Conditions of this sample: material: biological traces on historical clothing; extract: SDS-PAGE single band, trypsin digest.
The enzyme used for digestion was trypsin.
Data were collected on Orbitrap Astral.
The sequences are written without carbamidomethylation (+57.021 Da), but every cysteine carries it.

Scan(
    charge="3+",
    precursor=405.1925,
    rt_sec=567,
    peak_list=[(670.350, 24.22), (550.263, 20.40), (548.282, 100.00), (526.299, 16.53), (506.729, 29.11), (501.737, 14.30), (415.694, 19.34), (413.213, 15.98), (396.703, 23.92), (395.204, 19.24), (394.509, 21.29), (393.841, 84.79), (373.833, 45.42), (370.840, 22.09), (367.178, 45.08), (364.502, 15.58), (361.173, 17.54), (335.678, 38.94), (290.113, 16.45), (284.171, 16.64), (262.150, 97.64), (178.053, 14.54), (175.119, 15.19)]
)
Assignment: NPATCGSIEHK, probability 99%
Precursor mass error: -0.0 ppm
Bond coverage: 7 of 10
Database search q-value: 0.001
Precursor neutral mass: 1212.556 Da
Peak identities:
284.171 y2
335.678 y6++
367.178 y10+++
395.204 y3-H2O
413.213 y3
415.694 y7++
501.737 y9++
526.299 y4
550.263 y10++
670.350 y6